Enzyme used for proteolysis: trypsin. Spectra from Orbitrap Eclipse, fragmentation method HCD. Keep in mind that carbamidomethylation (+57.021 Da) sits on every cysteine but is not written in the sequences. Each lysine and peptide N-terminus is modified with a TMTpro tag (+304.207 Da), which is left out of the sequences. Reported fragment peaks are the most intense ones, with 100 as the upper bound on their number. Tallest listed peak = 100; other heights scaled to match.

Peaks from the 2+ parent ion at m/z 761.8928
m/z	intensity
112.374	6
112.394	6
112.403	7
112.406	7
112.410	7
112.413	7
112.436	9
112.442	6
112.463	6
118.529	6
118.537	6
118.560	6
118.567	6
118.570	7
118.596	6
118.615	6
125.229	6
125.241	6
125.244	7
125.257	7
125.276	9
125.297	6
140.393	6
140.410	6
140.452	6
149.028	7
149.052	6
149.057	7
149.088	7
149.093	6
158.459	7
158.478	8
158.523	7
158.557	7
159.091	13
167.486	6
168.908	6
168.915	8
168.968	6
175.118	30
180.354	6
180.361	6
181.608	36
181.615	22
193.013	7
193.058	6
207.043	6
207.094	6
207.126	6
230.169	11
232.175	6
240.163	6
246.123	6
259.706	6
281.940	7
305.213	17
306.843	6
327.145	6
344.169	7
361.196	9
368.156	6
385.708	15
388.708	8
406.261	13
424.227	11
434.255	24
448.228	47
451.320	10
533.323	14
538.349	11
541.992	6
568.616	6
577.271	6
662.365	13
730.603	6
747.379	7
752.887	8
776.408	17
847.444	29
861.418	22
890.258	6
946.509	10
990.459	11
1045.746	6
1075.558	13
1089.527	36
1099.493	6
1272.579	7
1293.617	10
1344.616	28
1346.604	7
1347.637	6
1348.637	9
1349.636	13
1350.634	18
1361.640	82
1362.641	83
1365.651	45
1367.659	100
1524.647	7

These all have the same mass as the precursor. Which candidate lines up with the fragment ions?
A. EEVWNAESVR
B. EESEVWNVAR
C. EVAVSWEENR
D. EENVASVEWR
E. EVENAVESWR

Selected: E, EVENAVESWR. Series b and y, matched ions: 5 for A, 3 for B, 5 for C, 7 for D and 15 for E.

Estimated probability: 99%
Fragment ions:
159.091 → imm W
175.118 → y1
305.213 → intact tag
344.169 → y2-NH3
361.196 → y2
406.261 → a1
434.255 → b1
448.228 → y3
533.323 → b2
577.271 → y4
662.365 → b3
747.379 → y6
752.887 → precursor-H2O²⁺
776.408 → b4
847.444 → b5
861.418 → y7
946.509 → b6
990.459 → y8
1075.558 → b7
1089.527 → y9